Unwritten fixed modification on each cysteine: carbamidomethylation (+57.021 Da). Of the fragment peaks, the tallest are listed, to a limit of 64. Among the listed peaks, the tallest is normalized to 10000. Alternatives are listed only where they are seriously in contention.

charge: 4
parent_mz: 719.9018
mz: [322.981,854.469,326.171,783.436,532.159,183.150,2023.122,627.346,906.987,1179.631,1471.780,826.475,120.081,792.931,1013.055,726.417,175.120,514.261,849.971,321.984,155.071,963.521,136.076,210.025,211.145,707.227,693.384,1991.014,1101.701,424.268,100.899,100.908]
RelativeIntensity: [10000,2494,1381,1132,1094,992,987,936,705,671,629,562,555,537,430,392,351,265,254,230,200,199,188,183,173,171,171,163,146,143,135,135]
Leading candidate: RVEELVGAPIDIISTGPDRNETIILR
How sure: 90%
Modified residues: none; Formula: C125H214N36O41; Intensity explained: 42%; Bond coverage: 11 of 25; Order taken from the database: R1-E4, S14-L25
Matched peaks:
y1+: 175.120
int. PID: 326.171
b4+: 514.261
b5+: 627.346
b6+: 726.417
b7+: 783.436
y14++: 792.931
a8+: 826.475
b8+: 854.469
y16++: 906.987
y17++: 963.521
b11+: 1179.631
y13+: 1471.780
y18+: 2023.122

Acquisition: Protein cleavage by trypsin. MS/MS acquired on Orbitrap Fusion. Multiply charged fragments may be listed at their singly charged m/z, since the data were charge-deconvoluted.